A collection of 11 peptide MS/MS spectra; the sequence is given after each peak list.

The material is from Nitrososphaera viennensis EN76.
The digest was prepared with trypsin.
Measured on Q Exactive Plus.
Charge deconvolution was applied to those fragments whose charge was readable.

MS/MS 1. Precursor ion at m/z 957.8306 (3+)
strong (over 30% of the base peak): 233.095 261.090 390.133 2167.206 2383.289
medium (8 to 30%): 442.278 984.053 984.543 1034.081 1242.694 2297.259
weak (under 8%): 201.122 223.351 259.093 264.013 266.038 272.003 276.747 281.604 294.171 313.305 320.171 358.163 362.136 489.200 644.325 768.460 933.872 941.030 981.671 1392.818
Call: MEEVSETVSTQDLLLNLIEREPGIR
ID confidence: 90%
Ions assigned:
442.278 → y4
768.460 → y13 2+
984.053 → y17 2+
2167.206 → y19
2383.289 → y21
261.090 → b2
390.133 → b3
489.200 → b4
233.095 → a2
362.136 → a3
201.122 → internal TV
259.093 → internal EE
358.163 → internal EEV

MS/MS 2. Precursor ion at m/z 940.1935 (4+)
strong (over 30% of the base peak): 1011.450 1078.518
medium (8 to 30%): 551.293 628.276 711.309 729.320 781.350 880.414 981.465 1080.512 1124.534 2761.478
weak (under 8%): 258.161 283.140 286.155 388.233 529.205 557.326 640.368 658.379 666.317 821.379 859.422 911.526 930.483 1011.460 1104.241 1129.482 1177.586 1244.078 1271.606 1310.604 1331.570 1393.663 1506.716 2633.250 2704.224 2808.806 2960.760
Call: HFDEVTPGGAIFYDSDAAETKLSEVPTVDDYAAAR
ID confidence: 90%
Ions assigned:
388.233 → y4
551.293 → y5
666.317 → y6
781.350 → y7
880.414 → y8
981.465 → y9
1078.518 → y10
1177.586 → y11
1393.663 → y13
1244.078 → y23 2+
529.205 → b4
628.276 → b5
729.320 → b6
1011.450 → b10
1124.534 → b11
1271.606 → b12
711.309 → b6-H2O
283.140 → internal PGGA

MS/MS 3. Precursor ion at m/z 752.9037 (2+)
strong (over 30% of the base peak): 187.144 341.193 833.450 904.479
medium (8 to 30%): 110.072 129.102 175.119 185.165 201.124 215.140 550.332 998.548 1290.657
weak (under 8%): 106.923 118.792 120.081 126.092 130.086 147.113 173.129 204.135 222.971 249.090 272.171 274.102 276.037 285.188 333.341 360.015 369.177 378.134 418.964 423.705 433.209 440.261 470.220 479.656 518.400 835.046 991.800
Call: TIADSLAPGYIVER
ID confidence: 90%
Ions assigned:
175.119 → y1
833.450 → y7
904.479 → y8
1290.657 → y12
215.140 → b2
470.220 → b5-H2O
187.144 → a2
173.129 → internal SL-CO
201.124 → internal SL
274.102 → internal ADS

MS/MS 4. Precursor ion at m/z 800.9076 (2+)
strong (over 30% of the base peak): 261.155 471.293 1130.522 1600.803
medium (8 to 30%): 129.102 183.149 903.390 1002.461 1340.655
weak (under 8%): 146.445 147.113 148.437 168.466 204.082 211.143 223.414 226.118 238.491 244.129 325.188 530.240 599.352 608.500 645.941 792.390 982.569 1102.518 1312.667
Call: DSGNRFPEVQPINK
ID confidence: 90%
Ions assigned:
147.113 → y1
261.155 → y2
471.293 → y4
599.352 → y5
530.240 → b5
903.390 → b8
1002.461 → b9
1130.522 → b10
1340.655 → b12
129.102 → y1-H2O
244.129 → y2-NH3
1312.667 → a12
792.390 → parent-NH3 2+
1600.803 → parent
183.149 → internal PI-CO
211.143 → internal PI
226.118 → internal QP
325.188 → internal VQP

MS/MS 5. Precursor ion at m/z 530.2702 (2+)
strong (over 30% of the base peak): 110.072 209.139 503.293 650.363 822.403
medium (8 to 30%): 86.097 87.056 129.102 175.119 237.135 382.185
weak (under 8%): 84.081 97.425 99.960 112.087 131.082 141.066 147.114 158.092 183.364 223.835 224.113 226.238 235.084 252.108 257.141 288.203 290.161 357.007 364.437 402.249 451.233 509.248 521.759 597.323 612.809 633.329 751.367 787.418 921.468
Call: GTNHFTLNR
ID confidence: 98%
Ions assigned:
175.119 → y1
402.249 → y3
503.293 → y4
650.363 → y5
787.418 → y6
451.233 → y7 2+
158.092 → y1-NH3
633.329 → y5-NH3
141.066 → b2-H2O
131.082 → a2
521.759 → parent-NH3 2+
224.113 → internal NH-CO
252.108 → internal NH
86.097 → L/I immonium
87.056 → N immonium
110.072 → H immonium
112.087 → R-NH3 immonium

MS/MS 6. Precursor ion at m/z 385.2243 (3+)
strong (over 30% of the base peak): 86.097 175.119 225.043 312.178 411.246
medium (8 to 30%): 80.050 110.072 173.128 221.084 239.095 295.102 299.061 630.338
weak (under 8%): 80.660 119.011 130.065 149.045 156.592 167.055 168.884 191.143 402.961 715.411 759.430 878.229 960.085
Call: IRWSSLVHR
ID confidence: 99%
Ions assigned:
175.119 → y1
312.178 → y2
156.592 → y2 2+
411.246 → y3
630.338 → b5
86.097 → L/I immonium
110.072 → H immonium

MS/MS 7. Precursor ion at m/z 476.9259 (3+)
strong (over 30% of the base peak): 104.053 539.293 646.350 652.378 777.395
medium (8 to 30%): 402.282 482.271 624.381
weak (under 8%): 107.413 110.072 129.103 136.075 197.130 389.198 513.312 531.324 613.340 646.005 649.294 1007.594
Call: RLPDGLMDEVRK
ID confidence: 99%
Ions assigned:
402.282 → y3
531.324 → y4
646.350 → y5
777.395 → y6
389.198 → y6 2+
482.271 → b4
539.293 → b5
652.378 → b6
129.103 → y1-H2O
513.312 → y4-H2O
624.381 → a6
104.053 → M immonium

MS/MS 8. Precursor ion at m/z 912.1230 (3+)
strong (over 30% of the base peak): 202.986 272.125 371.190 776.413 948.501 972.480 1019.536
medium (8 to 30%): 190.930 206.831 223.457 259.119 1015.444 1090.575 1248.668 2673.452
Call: EAAVVMDKQPSASTASAAATATADDVKK
ID confidence: 90%
Ions assigned:
776.413 → y7
948.501 → y9
1019.536 → y10
1090.575 → y11
272.125 → b3
371.190 → b4
972.480 → b9

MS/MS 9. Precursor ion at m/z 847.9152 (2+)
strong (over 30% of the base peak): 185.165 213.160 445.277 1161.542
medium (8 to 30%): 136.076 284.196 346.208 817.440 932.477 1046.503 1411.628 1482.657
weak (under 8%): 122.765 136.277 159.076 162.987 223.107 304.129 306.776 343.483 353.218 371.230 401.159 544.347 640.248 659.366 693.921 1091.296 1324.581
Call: VIASYDNDSADVVAQK
ID confidence: 99%
Ions assigned:
346.208 → y3
445.277 → y4
544.347 → y5
659.366 → y6
817.440 → y8
932.477 → y9
1046.503 → y10
1161.542 → y11
1324.581 → y12
1411.628 → y13
1482.657 → y14
213.160 → b2
284.196 → b3
371.230 → b4
353.218 → b4-H2O
185.165 → a2
159.076 → internal AS
136.076 → Y immonium

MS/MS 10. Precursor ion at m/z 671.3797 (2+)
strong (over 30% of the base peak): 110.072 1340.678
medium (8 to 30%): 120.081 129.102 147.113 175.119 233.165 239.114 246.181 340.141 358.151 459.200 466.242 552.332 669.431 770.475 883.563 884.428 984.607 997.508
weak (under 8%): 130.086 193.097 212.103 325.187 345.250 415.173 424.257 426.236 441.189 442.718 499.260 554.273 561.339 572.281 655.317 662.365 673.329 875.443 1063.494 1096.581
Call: GYHTITPNIVVK
ID confidence: 99%
Ions assigned:
147.113 → y1
246.181 → y2
345.250 → y3
669.431 → y6
770.475 → y7
883.563 → y8
984.607 → y9
561.339 → y10 2+
358.151 → b3
459.200 → b4
572.281 → b5
673.329 → b6
884.428 → b8
442.718 → b8 2+
997.508 → b9
499.260 → b9 2+
1096.581 → b10
129.102 → y1-H2O
130.086 → y1-NH3
552.332 → y10-H2O 2+
340.141 → b3-H2O
441.189 → b4-H2O
554.273 → b5-H2O
655.317 → b6-H2O
193.097 → a2
212.103 → internal PN
239.114 → internal HT
325.187 → internal PNI
424.257 → internal PNIV
426.236 → internal ITPN
110.072 → H immonium

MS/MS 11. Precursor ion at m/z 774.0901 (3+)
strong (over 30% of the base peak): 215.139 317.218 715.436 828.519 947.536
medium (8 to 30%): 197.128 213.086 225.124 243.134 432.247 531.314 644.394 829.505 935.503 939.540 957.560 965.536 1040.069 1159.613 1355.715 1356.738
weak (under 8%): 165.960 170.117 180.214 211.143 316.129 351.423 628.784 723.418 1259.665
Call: EIAELRPGVPDWELALVDGIK
ID confidence: 99%
Ions assigned:
317.218 → y3
432.247 → y4
531.314 → y5
644.394 → y6
715.436 → y7
828.519 → y8
957.560 → y9
1355.715 → y12
939.540 → y17 2+
243.134 → b2
965.536 → b9
225.124 → b2-H2O
947.536 → b9-H2O
1159.613 → b11-H2O
215.139 → a2
197.128 → internal VP
213.086 → internal PD
316.129 → internal WE